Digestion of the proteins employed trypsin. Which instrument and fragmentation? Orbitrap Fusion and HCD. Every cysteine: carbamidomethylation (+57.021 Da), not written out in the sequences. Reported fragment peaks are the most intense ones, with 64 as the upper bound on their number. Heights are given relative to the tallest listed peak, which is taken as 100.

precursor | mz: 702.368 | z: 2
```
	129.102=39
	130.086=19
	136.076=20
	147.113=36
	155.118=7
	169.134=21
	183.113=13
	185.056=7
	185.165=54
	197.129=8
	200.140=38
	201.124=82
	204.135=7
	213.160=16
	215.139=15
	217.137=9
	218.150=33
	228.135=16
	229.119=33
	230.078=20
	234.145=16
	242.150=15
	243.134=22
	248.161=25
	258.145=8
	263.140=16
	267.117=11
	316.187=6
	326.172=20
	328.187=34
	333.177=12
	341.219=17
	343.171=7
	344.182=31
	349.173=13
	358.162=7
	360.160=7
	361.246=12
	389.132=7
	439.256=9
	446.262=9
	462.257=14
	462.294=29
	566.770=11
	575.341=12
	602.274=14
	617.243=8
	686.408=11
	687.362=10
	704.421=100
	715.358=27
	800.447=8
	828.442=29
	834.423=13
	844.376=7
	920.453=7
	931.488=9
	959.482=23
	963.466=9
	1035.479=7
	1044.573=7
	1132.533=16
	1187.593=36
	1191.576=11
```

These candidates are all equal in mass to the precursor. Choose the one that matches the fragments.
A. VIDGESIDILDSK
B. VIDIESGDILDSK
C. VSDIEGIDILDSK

Select B (VIDIESGDILDSK). Ion matches (b and y): 8 for A, 10 for B and 5 for C.

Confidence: 0.99
Ion assignments: 147.113 is y1; 234.145 is y2; 349.173 is y3; 462.257 is y4; 575.341 is y5; 834.423 is y8; 963.466 is y9; 1191.576 is y11; 213.160 is b2; 328.187 is b3; 129.102 is y1-H2O; 130.086 is y1-NH3; 185.165 is a2; 358.162 is int DIE; 389.132 is int ESGD
Further peaks fit a co-eluting peptide: RADVCILMLDAK/2 at m/z 702.87, with 218.150 is y2; 333.177 is y3; 343.171 is b3; 446.262 is y4; 602.274 is b5; 715.358 is b6; 828.442 is b7; 959.482 is b8; 1187.593 is b10